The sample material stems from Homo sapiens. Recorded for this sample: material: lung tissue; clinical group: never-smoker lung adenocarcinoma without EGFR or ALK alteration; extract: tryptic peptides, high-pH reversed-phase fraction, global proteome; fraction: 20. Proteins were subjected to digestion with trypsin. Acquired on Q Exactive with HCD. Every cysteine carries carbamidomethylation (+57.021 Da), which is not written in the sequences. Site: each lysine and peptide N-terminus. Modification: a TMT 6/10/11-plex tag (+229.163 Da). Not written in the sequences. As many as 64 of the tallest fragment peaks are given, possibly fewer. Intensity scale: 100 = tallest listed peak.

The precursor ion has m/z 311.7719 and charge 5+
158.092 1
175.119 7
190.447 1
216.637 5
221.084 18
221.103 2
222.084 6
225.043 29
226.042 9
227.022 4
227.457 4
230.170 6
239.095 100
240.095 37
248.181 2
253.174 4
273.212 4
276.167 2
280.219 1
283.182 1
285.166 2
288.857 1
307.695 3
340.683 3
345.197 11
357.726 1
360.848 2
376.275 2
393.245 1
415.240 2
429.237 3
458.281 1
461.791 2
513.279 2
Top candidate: DLRQDEHTRR
Certainty: 0.90
PTMs: only the fixed ones
Formula: C60[13C]4H108N23[15N]O21
Calculated monoisotopic mass: 1553.8225 Da
Precursor mass error: +0.4 ppm
Backbone bonds with an ion: 7 of 9
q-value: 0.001
Species: Homo sapiens
Order taken from the database: Q4-D5, T8-R9
Peak assignments: y1 at 175.119 | y3(2+) at 216.637 | y4(2+) at 285.166 | y4(3+) at 190.447 | b1 at 345.197 | b2 at 458.281 | b3(2+) at 307.695 | b5(2+) at 429.237 | y1-NH3 at 158.092 | y3-NH3 at 415.240 | y5-H2O(2+) at 340.683 | cleaved tag at 230.170